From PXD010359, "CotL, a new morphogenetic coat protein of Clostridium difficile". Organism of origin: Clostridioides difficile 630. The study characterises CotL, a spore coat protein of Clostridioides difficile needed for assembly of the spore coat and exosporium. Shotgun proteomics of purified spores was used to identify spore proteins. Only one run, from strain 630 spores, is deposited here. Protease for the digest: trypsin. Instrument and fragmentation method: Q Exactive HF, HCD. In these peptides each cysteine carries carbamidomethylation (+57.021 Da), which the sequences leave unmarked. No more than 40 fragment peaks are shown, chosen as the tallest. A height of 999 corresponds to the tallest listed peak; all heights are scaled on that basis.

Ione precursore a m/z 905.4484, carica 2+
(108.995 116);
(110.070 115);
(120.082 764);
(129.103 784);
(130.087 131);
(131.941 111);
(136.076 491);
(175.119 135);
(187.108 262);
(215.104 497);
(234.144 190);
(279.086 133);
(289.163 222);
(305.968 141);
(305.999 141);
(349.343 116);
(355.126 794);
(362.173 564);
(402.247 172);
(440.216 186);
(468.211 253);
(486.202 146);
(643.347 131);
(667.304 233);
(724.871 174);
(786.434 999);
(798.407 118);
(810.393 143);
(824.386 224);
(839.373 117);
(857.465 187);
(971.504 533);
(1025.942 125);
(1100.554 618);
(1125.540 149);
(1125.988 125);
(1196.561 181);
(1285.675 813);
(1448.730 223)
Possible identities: unidentified
Neutral mass: 1808.882 Da